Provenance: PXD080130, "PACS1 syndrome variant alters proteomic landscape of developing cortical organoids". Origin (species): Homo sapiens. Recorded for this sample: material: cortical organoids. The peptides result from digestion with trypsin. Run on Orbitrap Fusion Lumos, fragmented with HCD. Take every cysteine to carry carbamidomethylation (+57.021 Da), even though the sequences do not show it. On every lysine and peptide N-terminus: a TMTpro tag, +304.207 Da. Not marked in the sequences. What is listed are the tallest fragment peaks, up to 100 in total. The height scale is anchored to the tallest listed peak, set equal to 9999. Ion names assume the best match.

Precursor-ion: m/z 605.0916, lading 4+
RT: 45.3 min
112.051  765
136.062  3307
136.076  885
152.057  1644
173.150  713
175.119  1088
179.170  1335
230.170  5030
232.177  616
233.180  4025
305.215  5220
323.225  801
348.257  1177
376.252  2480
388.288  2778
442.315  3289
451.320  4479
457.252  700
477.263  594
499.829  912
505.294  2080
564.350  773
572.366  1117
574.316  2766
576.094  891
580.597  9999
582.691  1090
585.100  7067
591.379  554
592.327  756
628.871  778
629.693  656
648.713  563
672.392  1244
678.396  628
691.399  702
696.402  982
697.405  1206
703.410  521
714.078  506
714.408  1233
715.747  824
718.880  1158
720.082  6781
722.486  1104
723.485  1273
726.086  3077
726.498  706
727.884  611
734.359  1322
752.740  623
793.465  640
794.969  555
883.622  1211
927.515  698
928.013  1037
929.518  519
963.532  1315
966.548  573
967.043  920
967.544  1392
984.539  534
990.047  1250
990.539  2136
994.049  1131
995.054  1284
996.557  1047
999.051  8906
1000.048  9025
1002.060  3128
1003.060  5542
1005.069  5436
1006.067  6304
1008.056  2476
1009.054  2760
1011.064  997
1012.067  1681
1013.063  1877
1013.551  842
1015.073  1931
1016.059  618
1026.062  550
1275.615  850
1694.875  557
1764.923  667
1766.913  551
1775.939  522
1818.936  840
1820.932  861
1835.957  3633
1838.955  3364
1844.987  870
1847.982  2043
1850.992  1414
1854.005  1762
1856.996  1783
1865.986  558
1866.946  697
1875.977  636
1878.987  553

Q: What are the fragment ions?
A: y(1) = 451.320; y(2) = 883.622; y(2)^2+ = 442.315; y(3)^2+ = 499.829; y(4)^2+ = 564.350; y(5)^2+ = 628.871; y(7)^3+ = 582.691; b(1) = 376.252; b(2) = 505.294; b(3)-98 = 574.316; b(8)-98^2+ = 718.880; a(1) = 348.257; p-98^4+ = 580.597; tag ion = 305.215

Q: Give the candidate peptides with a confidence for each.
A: AES(ph)GKEEDKK 0.99

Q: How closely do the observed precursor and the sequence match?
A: Using the theoretical m/z of 605.0912, one obtains an error of +0.7 ppm.

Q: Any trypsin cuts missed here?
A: Cleavage was missed after K5 and K9, for a total of 2.

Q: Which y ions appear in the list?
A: y1, y2, y3, y4, y5 and y7.